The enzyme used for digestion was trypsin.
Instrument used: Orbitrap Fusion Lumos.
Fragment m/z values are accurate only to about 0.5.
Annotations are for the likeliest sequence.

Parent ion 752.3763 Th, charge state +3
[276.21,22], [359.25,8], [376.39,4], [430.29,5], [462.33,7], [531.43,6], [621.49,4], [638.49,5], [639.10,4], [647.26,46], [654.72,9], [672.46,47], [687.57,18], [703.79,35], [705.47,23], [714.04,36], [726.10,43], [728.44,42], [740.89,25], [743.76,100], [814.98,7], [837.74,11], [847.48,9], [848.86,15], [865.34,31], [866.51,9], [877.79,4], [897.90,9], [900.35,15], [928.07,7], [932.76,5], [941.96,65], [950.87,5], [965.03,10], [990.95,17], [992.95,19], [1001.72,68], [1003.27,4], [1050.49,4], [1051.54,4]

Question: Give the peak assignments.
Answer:
m/z 276.21: y2
m/z 462.33: y4
m/z 672.46: y6
m/z 359.25: b1
m/z 430.29: b2
m/z 531.43: b3
m/z 705.47: b5
m/z 865.34: b6
m/z 897.90: b12(2+)
m/z 990.95: b14(2+)
m/z 638.49: y9-18(2+)
m/z 900.35: y15-98(2+)
m/z 847.48: b6-18
m/z 743.76: b10-98(2+)
m/z 848.86: b12-98(2+)
m/z 941.96: b14-98(2+)
m/z 647.26: y9(2+) or y10-98(2+)
m/z 866.51: b6 M+1

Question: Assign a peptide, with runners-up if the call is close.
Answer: [+229.1629]-EATSSC[+57.0215]PPK[+229.1629]S[+79.9663]PLGETR
Conf.: high
Other candidates: none